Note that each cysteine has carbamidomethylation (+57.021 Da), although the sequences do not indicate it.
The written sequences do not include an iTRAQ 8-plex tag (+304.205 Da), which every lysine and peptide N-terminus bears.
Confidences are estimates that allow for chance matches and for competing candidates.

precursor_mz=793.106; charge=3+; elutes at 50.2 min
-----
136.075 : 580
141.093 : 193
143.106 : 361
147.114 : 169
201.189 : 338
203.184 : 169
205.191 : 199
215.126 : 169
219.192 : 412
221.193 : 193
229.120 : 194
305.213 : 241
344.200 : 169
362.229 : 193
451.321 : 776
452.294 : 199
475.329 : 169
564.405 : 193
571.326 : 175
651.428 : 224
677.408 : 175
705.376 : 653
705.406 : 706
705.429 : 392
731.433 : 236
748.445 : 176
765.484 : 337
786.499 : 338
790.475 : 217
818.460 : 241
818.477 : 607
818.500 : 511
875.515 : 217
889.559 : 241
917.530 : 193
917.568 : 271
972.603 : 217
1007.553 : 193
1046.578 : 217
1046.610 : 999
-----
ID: GLTELVEFYQQNSLK (very high)
Modifications: only the fixed ones
Formula: C94[13C]14H173N25[15N]2O32
Intensity explained: 43%
From protein: Vav guanine nucleotide exchange factor 1 (VAV1, A0ABI8AQY7)
Protein positions: 738-752
Organism: Felis catus
Precursor neutral mass: 2376.296 Da
Residues the ladder does not order: G1-L2, T3-E4, F8-Q11
Peak identities: b7 at 1046.610 | y1 at 451.321 | b4 at 705.406 | immonium Y at 136.075 | b5 at 818.500 | y4 at 765.484 | b6 at 917.568 | cleaved tag at 305.213 | y3 at 651.428 | int. VE at 229.120 | y2 at 564.405 | y4-NH3 at 748.445 | b2 at 475.329

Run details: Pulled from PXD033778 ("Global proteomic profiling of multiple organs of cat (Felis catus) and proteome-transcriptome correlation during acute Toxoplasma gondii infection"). Biological source: Felis catus. Sample details: time: 7 days post-infection. Proteins were proteolysed with trypsin. Spectra were acquired on TripleTOF 5600.